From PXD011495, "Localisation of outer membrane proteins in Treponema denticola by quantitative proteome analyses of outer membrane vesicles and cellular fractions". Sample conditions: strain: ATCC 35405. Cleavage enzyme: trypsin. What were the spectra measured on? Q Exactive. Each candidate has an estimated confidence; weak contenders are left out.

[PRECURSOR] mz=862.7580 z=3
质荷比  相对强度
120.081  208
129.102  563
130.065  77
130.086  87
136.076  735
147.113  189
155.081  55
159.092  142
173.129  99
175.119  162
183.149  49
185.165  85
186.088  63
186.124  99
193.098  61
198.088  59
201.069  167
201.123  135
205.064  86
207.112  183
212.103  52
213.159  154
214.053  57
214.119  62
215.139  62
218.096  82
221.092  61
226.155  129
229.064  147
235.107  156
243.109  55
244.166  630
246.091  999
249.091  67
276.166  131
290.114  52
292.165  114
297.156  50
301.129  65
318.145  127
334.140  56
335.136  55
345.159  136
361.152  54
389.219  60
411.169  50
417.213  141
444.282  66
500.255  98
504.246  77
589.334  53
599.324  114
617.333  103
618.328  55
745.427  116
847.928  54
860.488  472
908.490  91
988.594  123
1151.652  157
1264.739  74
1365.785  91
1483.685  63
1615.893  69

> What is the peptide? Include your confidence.
MNVTM[Oxidation]GSYASYTIYKPGYVSLPK, 99%

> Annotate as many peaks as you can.
129.10 y1-H2O
130.09 y1-NH3
136.08 immonium Y
147.11 y1
155.08 int(PG)
173.13 int(VT-CO)
186.12 int(NV-CO)
193.10 int(GY-CO)
201.12 int(VT)
205.06 int(M[Oxidation]G)
207.11 int(YA-CO)
214.12 int(NV)
215.14 int(TI)
218.10 a2
221.09 int(GY)
226.16 y2-H2O
229.06 b2-NH3
235.11 int(YA)
244.17 y2
246.09 b2
249.09 int(TM[Oxidation])
292.17 int(YK)
318.15 int(PGY)
345.16 b3
389.22 int(YKP)
417.21 int(PGYV)
444.28 y4
504.25 int(PGYVS)
617.33 int(PGYVSL)
745.43 y7-H2O
860.49 y8
988.59 y9
1151.65 y10
1264.74 y11
1365.79 y12
1615.89 y14

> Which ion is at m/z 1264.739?
What appears at m/z 1264.739 is y11, namely the last 11 residues (IYKPGYVSLPK), charge 1+.